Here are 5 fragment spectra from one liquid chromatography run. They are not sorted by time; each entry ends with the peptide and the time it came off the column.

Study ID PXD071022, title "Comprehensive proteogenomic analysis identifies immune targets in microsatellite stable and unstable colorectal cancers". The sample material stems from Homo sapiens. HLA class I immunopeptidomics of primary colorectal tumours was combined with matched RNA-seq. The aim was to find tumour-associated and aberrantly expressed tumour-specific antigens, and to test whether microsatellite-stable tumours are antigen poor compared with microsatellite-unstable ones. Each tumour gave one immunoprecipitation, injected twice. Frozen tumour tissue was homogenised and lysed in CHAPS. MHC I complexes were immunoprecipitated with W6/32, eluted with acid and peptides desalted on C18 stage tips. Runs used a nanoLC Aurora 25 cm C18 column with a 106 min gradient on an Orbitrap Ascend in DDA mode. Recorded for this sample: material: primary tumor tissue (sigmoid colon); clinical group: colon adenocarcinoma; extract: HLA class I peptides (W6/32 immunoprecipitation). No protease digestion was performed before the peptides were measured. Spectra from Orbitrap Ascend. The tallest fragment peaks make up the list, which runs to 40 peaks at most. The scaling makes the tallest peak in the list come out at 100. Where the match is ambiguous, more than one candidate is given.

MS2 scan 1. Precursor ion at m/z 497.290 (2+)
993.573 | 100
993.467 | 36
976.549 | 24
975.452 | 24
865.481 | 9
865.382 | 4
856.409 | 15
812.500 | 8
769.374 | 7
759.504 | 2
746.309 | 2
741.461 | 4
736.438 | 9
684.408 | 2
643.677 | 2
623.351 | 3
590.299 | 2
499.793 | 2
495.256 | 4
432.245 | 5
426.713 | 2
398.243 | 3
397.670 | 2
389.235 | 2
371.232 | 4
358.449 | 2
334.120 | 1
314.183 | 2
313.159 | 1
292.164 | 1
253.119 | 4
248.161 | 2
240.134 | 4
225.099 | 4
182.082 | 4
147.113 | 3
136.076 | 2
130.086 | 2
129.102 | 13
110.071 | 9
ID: KELKGGKAY, confident
Assigned peaks:
993.573 | 100 <precursor>
993.467 | 36 <?>
976.549 | 24 <?>
975.452 | 24 <?>
865.481 | 9 <y8>
865.382 | 4 <?>
856.409 | 15 <?>
812.500 | 8 <b8>
769.374 | 7 <?>
759.504 | 2 <?>
746.309 | 2 <?>
741.461 | 4 <b7>
736.438 | 9 <y7>
684.408 | 2 <?>
643.677 | 2 <?>
623.351 | 3 <y6>
590.299 | 2 <?>
499.793 | 2 <?>
495.256 | 4 <y5>
432.245 | 5 <?>
426.713 | 2 <?>
398.243 | 3 <b8-NH3(2+)>
397.670 | 2 <?>
389.235 | 2 <?>
371.232 | 4 <b3>
358.449 | 2 <?>
334.120 | 1 <?>
314.183 | 2 <?>
313.159 | 1 <?>
292.164 | 1 <?>
253.119 | 4 <y2>
248.161 | 2 <?>
240.134 | 4 <b2-H2O>
225.099 | 4 <?>
182.082 | 4 <y1>
147.113 | 3 <?>
136.076 | 2 <imm. Y>
130.086 | 2 <?>
129.102 | 13 <?>
110.071 | 9 <?>
RT (min): 10.8

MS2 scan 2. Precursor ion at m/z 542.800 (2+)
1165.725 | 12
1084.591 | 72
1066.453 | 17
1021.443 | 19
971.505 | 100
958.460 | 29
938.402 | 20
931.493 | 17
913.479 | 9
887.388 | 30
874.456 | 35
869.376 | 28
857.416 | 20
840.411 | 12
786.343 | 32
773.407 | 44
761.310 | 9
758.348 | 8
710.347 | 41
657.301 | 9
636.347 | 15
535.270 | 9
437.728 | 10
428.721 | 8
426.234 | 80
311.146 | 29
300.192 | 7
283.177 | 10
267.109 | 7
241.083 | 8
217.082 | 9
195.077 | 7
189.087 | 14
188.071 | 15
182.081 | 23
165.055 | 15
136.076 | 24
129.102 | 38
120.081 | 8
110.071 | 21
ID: IPTHVRAQY, confident
Assigned peaks:
1165.725 | 12 <?>
1084.591 | 72 <precursor>
1066.453 | 17 <?>
1021.443 | 19 <?>
971.505 | 100 <y8>
958.460 | 29 <?>
938.402 | 20 <?>
931.493 | 17 <?>
913.479 | 9 <?>
887.388 | 30 <?>
874.456 | 35 <y7>
869.376 | 28 <?>
857.416 | 20 <?>
840.411 | 12 <?>
786.343 | 32 <?>
773.407 | 44 <y6>
761.310 | 9 <?>
758.348 | 8 <?>
710.347 | 41 <?>
657.301 | 9 <?>
636.347 | 15 <y5>
535.270 | 9 <?>
437.728 | 10 <y7(2+)>
428.721 | 8 <y7-H2O(2+)>
426.234 | 80 <?>
311.146 | 29 <?>
300.192 | 7 <?>
283.177 | 10 <?>
267.109 | 7 <?>
241.083 | 8 <?>
217.082 | 9 <?>
195.077 | 7 <?>
189.087 | 14 <?>
188.071 | 15 <?>
182.081 | 23 <y1>
165.055 | 15 <?>
136.076 | 24 <imm. Y>
129.102 | 38 <?>
120.081 | 8 <?>
110.071 | 21 <imm. H>
Probably co-isolated: KTFPNTIEH [z=2] - 710.35 (y6), 857.42 (y7), 931.49 (b8), 958.46 (y8)
RT (min): 34.7

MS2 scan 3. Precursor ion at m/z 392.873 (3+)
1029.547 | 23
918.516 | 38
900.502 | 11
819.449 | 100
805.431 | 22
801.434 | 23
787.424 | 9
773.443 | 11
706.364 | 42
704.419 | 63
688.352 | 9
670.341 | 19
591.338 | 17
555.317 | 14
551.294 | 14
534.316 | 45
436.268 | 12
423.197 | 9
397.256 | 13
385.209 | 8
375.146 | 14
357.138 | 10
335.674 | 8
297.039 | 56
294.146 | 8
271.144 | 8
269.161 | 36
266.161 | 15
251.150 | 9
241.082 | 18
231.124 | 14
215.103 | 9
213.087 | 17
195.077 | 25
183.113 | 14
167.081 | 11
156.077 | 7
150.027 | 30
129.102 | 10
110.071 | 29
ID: EEVDGLHKHL, confident
Assigned peaks:
1029.547 | 23 <y9-H2O>
918.516 | 38 <y8>
900.502 | 11 <y8-H2O>
819.449 | 100 <y7>
805.431 | 22 <?>
801.434 | 23 <y7-H2O>
787.424 | 9 <?>
773.443 | 11 <?>
706.364 | 42 <?>
704.419 | 63 <y6>
688.352 | 9 <?>
670.341 | 19 <?>
591.338 | 17 <?>
555.317 | 14 <?>
551.294 | 14 <?>
534.316 | 45 <y4>
436.268 | 12 <int. GLHK>
423.197 | 9 <int. DGLH>
397.256 | 13 <y3>
385.209 | 8 <int. VDGL>
375.146 | 14 <?>
357.138 | 10 <?>
335.674 | 8 <?>
297.039 | 56 <?>
294.146 | 8 <?>
271.144 | 8 <?>
269.161 | 36 <y2>
266.161 | 15 <int. HK>
251.150 | 9 <y2-H2O>
241.082 | 18 <b2-H2O>
231.124 | 14 <?>
215.103 | 9 <int. VD>
213.087 | 17 <?>
195.077 | 25 <?>
183.113 | 14 <?>
167.081 | 11 <?>
156.077 | 7 <?>
150.027 | 30 <?>
129.102 | 10 <?>
110.071 | 29 <imm. H>
RT (min): 31.9

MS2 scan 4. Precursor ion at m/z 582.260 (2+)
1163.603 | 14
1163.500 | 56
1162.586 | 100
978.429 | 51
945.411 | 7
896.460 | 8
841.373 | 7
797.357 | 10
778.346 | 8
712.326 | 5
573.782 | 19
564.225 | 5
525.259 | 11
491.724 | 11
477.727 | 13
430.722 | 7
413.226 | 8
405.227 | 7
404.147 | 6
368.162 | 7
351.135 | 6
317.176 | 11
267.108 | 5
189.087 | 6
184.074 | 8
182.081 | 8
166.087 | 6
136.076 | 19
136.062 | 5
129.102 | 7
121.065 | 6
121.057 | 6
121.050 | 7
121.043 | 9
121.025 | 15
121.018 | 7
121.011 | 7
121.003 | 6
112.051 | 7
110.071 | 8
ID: NAHESKEWY, confident
Assigned peaks:
1163.603 | 14 <?>
1163.500 | 56 <?>
1162.586 | 100 <?>
978.429 | 51 <y7>
945.411 | 7 <?>
896.460 | 8 <?>
841.373 | 7 <y6>
797.357 | 10 <?>
778.346 | 8 <b7-H2O>
712.326 | 5 <y5>
573.782 | 19 <?>
564.225 | 5 <?>
525.259 | 11 <?>
491.724 | 11 <b8(2+)>
477.727 | 13 <?>
430.722 | 7 <?>
413.226 | 8 <?>
405.227 | 7 <?>
404.147 | 6 <?>
368.162 | 7 <y2>
351.135 | 6 <?>
317.176 | 11 <?>
267.108 | 5 <?>
189.087 | 6 <?>
184.074 | 8 <?>
182.081 | 8 <y1>
166.087 | 6 <?>
136.076 | 19 <imm. Y>
136.062 | 5 <?>
129.102 | 7 <?>
121.065 | 6 <?>
121.057 | 6 <?>
121.050 | 7 <?>
121.043 | 9 <?>
121.025 | 15 <?>
121.018 | 7 <?>
121.011 | 7 <?>
121.003 | 6 <?>
112.051 | 7 <?>
110.071 | 8 <imm. H>
RT (min): 38.8

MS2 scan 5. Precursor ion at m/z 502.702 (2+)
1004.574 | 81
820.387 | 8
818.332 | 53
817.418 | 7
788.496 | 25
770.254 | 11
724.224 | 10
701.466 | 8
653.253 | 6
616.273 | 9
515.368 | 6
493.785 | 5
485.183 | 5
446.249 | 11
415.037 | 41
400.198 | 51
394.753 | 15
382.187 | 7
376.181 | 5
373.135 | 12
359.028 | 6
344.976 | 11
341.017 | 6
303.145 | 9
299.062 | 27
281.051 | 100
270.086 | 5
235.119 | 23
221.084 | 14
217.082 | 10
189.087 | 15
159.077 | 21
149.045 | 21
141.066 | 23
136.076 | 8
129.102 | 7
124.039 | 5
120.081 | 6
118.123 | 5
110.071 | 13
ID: GESDTDPHF, confident
Assigned peaks:
1004.574 | 81 <?>
820.387 | 8 <?>
818.332 | 53 <y7>
817.418 | 7 <?>
788.496 | 25 <?>
770.254 | 11 <?>
724.224 | 10 <?>
701.466 | 8 <?>
653.253 | 6 <?>
616.273 | 9 <y5>
515.368 | 6 <?>
493.785 | 5 <?>
485.183 | 5 <?>
446.249 | 11 <?>
415.037 | 41 <?>
400.198 | 51 <y3>
394.753 | 15 <?>
382.187 | 7 <y3-H2O>
376.181 | 5 <?>
373.135 | 12 <?>
359.028 | 6 <?>
344.976 | 11 <?>
341.017 | 6 <?>
303.145 | 9 <y2>
299.062 | 27 <?>
281.051 | 100 <?>
270.086 | 5 <?>
235.119 | 23 <?>
221.084 | 14 <?>
217.082 | 10 <?>
189.087 | 15 <?>
159.077 | 21 <a2>
149.045 | 21 <?>
141.066 | 23 <?>
136.076 | 8 <?>
129.102 | 7 <?>
124.039 | 5 <?>
120.081 | 6 <imm. F>
118.123 | 5 <?>
110.071 | 13 <imm. H>
RT (min): 40.1